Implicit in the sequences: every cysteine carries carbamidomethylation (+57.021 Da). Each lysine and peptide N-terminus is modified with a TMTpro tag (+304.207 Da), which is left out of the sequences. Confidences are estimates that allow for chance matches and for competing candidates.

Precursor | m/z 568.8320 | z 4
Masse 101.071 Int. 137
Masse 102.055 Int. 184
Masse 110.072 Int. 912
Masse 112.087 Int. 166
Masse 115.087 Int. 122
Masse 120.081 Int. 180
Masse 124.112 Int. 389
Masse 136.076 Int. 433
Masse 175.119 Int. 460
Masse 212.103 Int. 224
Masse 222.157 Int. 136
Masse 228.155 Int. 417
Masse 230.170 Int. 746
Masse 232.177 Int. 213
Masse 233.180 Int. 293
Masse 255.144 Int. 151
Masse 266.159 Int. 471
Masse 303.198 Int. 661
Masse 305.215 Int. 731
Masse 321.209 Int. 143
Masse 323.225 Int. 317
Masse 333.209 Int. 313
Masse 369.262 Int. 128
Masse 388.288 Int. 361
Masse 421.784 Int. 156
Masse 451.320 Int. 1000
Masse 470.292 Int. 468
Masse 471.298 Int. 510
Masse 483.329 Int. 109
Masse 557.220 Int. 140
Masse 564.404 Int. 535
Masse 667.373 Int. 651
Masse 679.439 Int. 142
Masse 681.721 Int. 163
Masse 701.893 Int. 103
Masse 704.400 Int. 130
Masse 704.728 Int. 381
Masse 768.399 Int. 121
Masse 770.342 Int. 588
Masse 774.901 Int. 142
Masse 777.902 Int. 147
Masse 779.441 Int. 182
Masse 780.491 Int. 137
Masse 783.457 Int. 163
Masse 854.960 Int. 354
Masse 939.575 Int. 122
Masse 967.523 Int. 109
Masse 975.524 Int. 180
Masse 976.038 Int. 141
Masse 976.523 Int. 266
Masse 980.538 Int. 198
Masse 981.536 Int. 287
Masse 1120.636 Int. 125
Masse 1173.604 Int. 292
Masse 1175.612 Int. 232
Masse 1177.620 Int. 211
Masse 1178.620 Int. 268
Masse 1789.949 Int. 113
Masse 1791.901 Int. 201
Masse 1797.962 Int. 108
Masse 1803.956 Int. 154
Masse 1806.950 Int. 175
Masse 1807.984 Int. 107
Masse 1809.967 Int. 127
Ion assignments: 451.320 is y1; 564.404 is y2; 679.439 is y3; 667.373 is y9++; 768.399 is y11++; 369.262 is b1++; 939.575 is b3; 470.292 is b3++; 854.960 is b10++; 557.220 is internal PNETD; 102.055 is imm E; 112.087 is imm R-NH3; 305.215 is intact tag
Best match: KSN(+0.98)GRPNETDIK 0.99
PTMs: deamidation on N3
Share of listed intensity explained: 26%
Backbone bonds with an ion: 5 of 11
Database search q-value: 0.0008
Protein: DNA (cytosine-5)-methyltransferase 1 (DNMT1, P26358)
Neutral mass: 2271.299 Da
Order not shown by the fragments: S2-N3, G4-T9

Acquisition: The origin of the sample is Homo sapiens. The sample: strain: PC3; fraction: 12. Digestion protease: trypsin. Fragment spectra were generated by HCD and measured on Q Exactive.